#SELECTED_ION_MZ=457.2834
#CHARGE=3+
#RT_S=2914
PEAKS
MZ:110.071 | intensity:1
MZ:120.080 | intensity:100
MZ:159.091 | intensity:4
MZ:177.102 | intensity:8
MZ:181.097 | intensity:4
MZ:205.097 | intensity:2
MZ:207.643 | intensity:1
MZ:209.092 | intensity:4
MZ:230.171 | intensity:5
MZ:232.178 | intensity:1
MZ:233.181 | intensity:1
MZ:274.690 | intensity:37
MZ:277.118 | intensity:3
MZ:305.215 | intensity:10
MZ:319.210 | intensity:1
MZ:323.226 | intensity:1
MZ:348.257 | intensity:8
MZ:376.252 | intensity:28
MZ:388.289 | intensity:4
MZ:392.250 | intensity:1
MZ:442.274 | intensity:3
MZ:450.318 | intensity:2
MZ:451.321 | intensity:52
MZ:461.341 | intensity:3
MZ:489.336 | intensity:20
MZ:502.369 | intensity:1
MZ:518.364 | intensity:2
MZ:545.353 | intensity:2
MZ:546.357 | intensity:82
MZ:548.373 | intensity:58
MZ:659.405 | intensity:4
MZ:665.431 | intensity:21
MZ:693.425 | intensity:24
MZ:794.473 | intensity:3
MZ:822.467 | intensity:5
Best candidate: (+304.21)-ALGFEPK(+304.21)
ID confidence: 99%
Modified residues: a TMTpro tag on the N-terminus and a TMTpro tag on K7
Mass error: +1.6 ppm
Share of listed intensity explained: 92%
Protein: Centrin-2 (CETN2, P41208)
Measured neutral mass: 1368.828 Da
Order not shown by the fragments: none
Annotated peaks: immonium F (120.080) | internal GF-CO (177.102) | internal GF (205.097) | y2++ (274.690) | internal FE (277.118) | cleaved tag (305.215) | a1+ (348.257) | b1+ (376.252) | y1+ (451.321) | a2+ (461.341) | b2+ (489.336) | a3+ (518.364) | b3+ (546.357) | y2+ (548.373) | y3-H2O+ (659.405) | a4+ (665.431) | b4+ (693.425) | a5+ (794.473) | b5+ (822.467)

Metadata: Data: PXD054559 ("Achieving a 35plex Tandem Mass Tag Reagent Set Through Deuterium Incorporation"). This one is from Homo sapiens. enzyme=trypsin. The peptide ions were fragmented by HCD.